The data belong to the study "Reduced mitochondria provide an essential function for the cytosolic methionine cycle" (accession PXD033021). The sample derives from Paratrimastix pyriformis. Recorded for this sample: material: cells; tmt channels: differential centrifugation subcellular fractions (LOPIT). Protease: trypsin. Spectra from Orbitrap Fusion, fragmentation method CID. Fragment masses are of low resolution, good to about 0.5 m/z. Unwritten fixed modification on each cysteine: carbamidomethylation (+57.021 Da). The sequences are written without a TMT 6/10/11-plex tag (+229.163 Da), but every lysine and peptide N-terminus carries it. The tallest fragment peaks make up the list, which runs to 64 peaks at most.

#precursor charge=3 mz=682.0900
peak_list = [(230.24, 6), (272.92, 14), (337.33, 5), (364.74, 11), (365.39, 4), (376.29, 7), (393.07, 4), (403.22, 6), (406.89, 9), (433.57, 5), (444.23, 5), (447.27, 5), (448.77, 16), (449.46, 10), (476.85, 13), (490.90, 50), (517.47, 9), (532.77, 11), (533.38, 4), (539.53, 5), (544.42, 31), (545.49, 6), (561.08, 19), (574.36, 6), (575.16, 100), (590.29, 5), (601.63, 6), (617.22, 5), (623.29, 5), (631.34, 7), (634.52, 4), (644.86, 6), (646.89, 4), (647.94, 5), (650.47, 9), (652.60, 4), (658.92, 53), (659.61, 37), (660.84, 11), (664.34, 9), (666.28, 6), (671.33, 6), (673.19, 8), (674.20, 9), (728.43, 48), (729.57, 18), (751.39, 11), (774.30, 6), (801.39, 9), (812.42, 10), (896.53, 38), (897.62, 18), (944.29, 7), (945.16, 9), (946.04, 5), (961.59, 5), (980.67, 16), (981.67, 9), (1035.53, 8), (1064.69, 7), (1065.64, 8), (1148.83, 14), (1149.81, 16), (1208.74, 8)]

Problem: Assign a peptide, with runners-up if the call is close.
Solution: KGPAPAPAPAPSPAK (99%)

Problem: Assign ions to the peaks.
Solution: 272.92 -> y3++, 364.74 -> y5++, 376.29 -> y1, 406.89 -> b4++, 447.27 -> y2, 448.77 -> y7++, 490.90 -> b6++, 532.77 -> y9++, 539.53 -> b7++, 544.42 -> y3, 545.49 -> y3 13C, 575.16 -> b8++, 631.34 -> y4, 652.60 -> y12++, 658.92 -> b10++, 728.43 -> y5, 751.39 -> b12++, 812.42 -> b4, 896.53 -> y7, 897.62 -> y7 13C, 980.67 -> b6, 981.67 -> b6 13C, 1064.69 -> y9, 1148.83 -> b8

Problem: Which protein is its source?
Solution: Uncharacterized protein (PAPYR_6531, A0ABQ8UEZ3), residues 275 to 289.